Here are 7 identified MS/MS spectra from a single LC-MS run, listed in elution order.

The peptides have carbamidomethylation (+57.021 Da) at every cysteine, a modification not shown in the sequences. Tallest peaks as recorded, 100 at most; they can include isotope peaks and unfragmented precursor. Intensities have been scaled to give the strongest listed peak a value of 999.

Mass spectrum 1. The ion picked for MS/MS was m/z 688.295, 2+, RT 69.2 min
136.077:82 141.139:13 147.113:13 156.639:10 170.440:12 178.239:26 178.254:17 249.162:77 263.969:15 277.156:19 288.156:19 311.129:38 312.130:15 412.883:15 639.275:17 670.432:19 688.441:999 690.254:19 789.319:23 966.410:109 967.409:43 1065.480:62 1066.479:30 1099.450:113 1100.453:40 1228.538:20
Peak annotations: 311.129 y2, 1099.450 y8, 277.156 b2, 966.410 b7, 1065.480 b8, 1228.538 b9, 249.162 a2, 136.077 imm. Y, 312.130 y2 13C, 967.409 b7 13C, 1066.479 b8 13C, 1100.453 y8 13C
Assignment: YICEREDVYE
Estimated confidence: strong, 90%
Calculated mass: 1374.5762 Da | Neutral mass: 1374.575 Da

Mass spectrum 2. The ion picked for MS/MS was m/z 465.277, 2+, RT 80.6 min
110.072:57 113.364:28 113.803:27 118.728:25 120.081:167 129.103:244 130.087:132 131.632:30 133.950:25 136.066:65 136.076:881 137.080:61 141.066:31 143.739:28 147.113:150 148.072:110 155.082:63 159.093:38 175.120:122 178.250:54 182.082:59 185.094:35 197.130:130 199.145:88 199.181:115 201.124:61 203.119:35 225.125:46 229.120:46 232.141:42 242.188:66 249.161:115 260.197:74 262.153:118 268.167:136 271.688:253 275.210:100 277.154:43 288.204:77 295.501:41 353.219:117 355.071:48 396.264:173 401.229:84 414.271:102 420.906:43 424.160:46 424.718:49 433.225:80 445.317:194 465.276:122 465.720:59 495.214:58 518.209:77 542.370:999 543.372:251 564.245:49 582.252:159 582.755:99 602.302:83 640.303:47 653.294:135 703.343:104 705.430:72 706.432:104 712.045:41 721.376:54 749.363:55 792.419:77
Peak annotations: 147.113 y1, 275.210 y2, 445.317 y4, 542.370 y5, 271.688 y5++, 705.430 y6, 353.219 y6++, 225.125 b2, 129.103 y1-H2O, 130.087 y1-NH3, 197.130 a2, 465.276 precursor++, 155.082 internal PG, 242.188 internal LK, 268.167 internal PGL, 396.264 internal PGLK, 136.076 imm. Y, 137.080 imm. Y 13C, 543.372 y5 13C
Assignment: [-17.0265]-QLYPGLKK
Estimated confidence: very strong, 98%
Calculated mass: 928.5382 Da | Neutral mass: 928.539 Da

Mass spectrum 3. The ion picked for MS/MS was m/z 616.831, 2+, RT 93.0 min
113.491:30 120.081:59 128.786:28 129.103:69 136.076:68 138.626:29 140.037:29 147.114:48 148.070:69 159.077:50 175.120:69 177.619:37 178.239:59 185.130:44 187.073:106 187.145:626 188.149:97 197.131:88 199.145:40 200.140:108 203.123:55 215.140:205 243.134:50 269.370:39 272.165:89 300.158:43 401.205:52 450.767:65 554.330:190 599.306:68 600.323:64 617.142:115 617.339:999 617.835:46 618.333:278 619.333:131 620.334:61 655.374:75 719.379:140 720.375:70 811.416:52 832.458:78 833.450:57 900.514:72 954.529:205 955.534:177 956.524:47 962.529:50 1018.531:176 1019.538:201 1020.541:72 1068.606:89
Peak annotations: 147.114 y1, 719.379 y6, 832.458 y7, 1018.531 y9, 215.140 b2, 272.165 b3, 401.205 b4, 129.103 y1-H2O, 554.330 y5-CH4SO, 954.529 y9-CH4SO, 197.131 b2-H2O, 187.145 a2, 300.158 internal LGE, 188.149 a2 13C, 720.375 y6 13C, 955.534 y9-CH4SO 13C, 1019.538 y9 13C, 1020.541 y9 13C2
Assignment: TLGELTPNLM[+15.9949]K
Estimated confidence: very strong, 99%
Calculated mass: 1231.6482 Da | Neutral mass: 1231.647 Da

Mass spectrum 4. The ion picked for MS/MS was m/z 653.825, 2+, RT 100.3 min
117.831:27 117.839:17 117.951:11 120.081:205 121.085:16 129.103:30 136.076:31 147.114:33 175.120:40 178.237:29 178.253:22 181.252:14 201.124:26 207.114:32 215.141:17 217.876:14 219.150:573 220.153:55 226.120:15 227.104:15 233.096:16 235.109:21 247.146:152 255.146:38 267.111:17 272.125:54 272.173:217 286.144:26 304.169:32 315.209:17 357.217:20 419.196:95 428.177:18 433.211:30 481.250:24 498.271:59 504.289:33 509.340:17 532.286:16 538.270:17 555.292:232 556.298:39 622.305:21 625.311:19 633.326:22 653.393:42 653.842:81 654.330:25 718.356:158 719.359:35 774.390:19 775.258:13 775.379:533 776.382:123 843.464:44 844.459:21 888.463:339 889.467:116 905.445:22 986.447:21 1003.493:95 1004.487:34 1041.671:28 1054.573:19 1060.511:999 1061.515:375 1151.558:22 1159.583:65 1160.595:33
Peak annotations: 175.120 y1, 272.173 y2, 498.271 y4, 555.292 y5, 718.356 y6, 775.379 y7, 888.463 y8, 1003.493 y9, 1060.511 y10, 1159.583 y11, 247.146 b2, 304.169 b3, 419.196 b4, 255.146 y2-NH3, 538.270 y5-NH3, 219.150 a2, 227.104 internal PE, 272.125 internal VGD, 286.144 internal GDL, 120.081 imm. F, 136.076 imm. Y, 121.085 imm. F 13C, 220.153 a2 13C, 556.298 y5 13C, 719.359 y6 13C, 776.382 y7 13C, 889.467 y8 13C, 1061.515 y10 13C, 1160.595 y11 13C
Assignment: FVGDLGYGPEPR
Estimated confidence: very strong, 99%
Calculated mass: 1305.6354 Da | Neutral mass: 1305.635 Da

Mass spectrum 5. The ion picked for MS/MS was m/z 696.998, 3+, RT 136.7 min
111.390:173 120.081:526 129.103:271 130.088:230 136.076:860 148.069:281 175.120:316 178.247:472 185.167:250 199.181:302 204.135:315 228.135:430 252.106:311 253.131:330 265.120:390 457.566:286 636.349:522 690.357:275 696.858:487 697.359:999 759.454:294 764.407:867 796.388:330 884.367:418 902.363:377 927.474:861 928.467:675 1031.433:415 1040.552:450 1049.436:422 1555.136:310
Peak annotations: 175.120 y1, 636.349 y5, 764.407 y6, 927.474 y7, 1040.552 y8, 252.106 b2, 902.363 b8, 1049.436 b9, 884.367 b8-H2O, 1031.433 b9-H2O, 228.135 internal NL, 120.081 imm. F, 136.076 imm. Y
Assignment: NHYGVDESFLYQNLFSR
Estimated confidence: strong, 90%
Calculated mass: 2087.9701 Da | Neutral mass: 2087.972 Da

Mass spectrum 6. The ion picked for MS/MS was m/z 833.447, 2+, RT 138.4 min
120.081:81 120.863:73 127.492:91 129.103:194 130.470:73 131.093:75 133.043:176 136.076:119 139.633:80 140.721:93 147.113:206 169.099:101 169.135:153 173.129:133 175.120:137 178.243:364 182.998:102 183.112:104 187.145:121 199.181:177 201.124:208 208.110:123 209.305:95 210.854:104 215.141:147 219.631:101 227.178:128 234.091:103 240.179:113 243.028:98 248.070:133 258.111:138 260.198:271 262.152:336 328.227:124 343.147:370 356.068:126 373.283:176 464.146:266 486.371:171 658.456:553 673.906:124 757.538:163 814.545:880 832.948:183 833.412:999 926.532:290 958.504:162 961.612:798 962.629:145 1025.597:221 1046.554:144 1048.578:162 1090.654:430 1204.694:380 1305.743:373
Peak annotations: 147.113 y1, 260.198 y2, 373.283 y3, 486.371 y4, 658.456 y6, 814.545 y8, 961.612 y9, 1090.654 y10, 1204.694 y11, 1305.743 y12, 201.124 b2, 129.103 y1-H2O, 183.112 b2-H2O, 343.147 b3-H2O, 173.129 a2, 187.145 internal TL-CO, 199.181 internal LL-CO, 215.141 internal TL, 227.178 internal LL, 248.070 internal SC, 120.081 imm. F, 133.043 imm. C(cam)
Assignment: ISCTNEFGVATLLIK
Estimated confidence: very strong, 99%
Calculated mass: 1664.8807 Da | Neutral mass: 1664.879 Da

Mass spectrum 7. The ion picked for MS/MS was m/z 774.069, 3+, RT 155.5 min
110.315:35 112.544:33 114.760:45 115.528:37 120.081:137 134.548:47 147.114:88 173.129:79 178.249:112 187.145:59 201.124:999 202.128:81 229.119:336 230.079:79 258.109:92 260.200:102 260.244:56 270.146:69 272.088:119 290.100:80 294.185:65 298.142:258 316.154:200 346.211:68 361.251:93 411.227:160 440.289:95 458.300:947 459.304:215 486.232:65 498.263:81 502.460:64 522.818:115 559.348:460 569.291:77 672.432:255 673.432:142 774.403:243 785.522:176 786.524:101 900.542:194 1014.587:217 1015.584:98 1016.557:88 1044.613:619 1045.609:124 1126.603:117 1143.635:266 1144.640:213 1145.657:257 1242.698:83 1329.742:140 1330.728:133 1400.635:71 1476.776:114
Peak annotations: 147.114 y1, 260.200 y2, 361.251 y3, 458.300 y4, 559.348 y5, 672.432 y6, 785.522 y7, 900.542 y8, 1014.587 y9, 1143.635 y10, 1242.698 y11, 1329.742 y12, 1476.776 y13, 229.119 b2, 316.154 b3, 440.289 y4-H2O, 1126.603 y10-NH3, 298.142 b3-H2O, 411.227 b4-H2O, 498.263 b5-H2O, 569.291 b6-H2O, 201.124 a2, 230.079 internal ND, 258.109 internal EQ, 120.081 imm. F, 202.128 a2 13C, 459.304 y4 13C, 673.432 y6 13C, 786.524 y7 13C, 1015.584 y9 13C, 1144.640 y10 13C
Assignment: DISLSAEQFSVENDLLTPTLK
Estimated confidence: very strong, 99%
Calculated mass: 2319.1846 Da | Neutral mass: 2319.185 Da

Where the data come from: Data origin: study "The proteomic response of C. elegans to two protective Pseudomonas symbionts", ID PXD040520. Sample: Caenorhabditis elegans. Conditions of this sample: material: whole body; genotype: wild type; treatment: Pseudomonas lurida MYb11; time: 12 h post L4 (young adult); medium: peptone-free medium plates. Peptides were generated by digestion with trypsin. Tandem mass spectra were obtained on Orbitrap Fusion Lumos by means of HCD fragmentation.